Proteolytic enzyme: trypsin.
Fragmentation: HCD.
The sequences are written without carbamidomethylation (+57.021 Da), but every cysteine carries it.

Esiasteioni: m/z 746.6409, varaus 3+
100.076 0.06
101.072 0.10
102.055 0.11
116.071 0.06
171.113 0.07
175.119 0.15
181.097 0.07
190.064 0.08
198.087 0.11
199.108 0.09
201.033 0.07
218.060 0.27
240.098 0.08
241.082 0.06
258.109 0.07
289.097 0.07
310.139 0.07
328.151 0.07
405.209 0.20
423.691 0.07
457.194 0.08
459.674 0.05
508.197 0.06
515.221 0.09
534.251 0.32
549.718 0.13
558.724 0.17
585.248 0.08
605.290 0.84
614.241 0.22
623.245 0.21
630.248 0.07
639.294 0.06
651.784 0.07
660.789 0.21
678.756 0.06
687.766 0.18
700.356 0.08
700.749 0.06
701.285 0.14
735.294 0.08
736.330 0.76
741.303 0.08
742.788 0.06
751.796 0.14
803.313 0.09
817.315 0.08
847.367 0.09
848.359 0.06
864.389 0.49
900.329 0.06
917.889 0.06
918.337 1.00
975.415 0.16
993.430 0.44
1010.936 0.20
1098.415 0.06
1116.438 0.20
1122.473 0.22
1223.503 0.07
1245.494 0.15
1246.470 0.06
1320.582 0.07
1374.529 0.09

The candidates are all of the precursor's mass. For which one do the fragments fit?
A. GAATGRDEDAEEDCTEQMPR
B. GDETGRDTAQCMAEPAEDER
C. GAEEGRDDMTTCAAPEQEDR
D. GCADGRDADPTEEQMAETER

Choice D, GCADGRDADPTEEQMAETER. Matched ions (b and y): 2 for A, 2 for B, 2 for C and 27 for D.

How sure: 99%
Peak labels:
mz,ion
175.119,y1
405.209,y3
534.251,y4
605.290,y5
736.330,y6
864.389,y7
993.430,y8
1122.473,y9
1320.582,y11
660.789,y11++
917.889,y16++
975.415,y17++
1010.936,y18++
218.060,b2
289.097,b3
803.313,b8
918.337,b9
459.674,b9++
508.197,b10++
1116.438,b11
558.724,b11++
1245.494,b12
623.245,b12++
1374.529,b13
687.766,b13++
751.796,b14++
817.315,b15++
847.367,y7-NH3
423.691,y7-H2O++
651.784,y11-H2O++
900.329,b9-H2O
1098.415,b11-H2O
549.718,b11-H2O++
614.241,b12-H2O++
678.756,b13-H2O++
742.788,b14-H2O++
190.064,a2
171.113,int PT-CO
181.097,int PT-H2O
199.108,int PT
240.098,int EQ-H2O
258.109,int EQ
310.139,int PTE-H2O
328.151,int PTE
457.194,int PTEE
585.248,int PTEEQ
101.072,imm(Q)
102.055,imm(E)